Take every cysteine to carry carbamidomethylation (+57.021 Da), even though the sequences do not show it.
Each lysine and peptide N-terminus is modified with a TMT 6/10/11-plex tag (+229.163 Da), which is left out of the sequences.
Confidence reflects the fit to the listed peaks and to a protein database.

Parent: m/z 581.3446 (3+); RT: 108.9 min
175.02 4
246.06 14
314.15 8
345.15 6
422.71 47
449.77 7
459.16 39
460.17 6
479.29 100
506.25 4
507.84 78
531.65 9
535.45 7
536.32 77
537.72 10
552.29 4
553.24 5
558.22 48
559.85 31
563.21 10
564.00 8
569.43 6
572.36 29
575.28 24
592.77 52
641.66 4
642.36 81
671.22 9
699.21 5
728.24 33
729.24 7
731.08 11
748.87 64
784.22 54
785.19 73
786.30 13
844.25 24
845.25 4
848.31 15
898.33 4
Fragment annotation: 175.02 y(1), 246.06 y(2), 345.15 y(3), 449.77 y(9)^2, 459.16 y(4), 460.17 y(4) iso1, 479.29 b(7)^2, 506.25 y(10)^2, 507.84 b(8)^2, 536.32 b(9)^2, 558.22 y(5), 575.28 precursor-H2O^3, 592.77 b(10)^2, 642.36 b(11)^2, 671.22 y(6), 699.21 b(12)^2, 728.24 y(7), 729.24 y(7) iso1, 731.08 b(5), 748.87 b(13)^2, 784.22 b(14)^2, 785.19 y(8), 786.30 y(8) iso1, 844.25 b(6), 845.25 b(6) iso1, 898.33 y(9)
Top hit: MDALALLGGLVNVAR
Probability: 99%
Mods: only the fixed ones
Formula: C74[13C]4H137N20[15N]O21S
Monoisotopic mass: 1741.0123 Da
Mass error: -0.2 ppm
Matched intensity: 81%
Observed mass: 1741.012 Da

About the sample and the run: Sample: Mus musculus. The proteins underwent trypsin digestion. The fragments were produced by CID. MS2 resolution: low (0.5 m/z tolerance).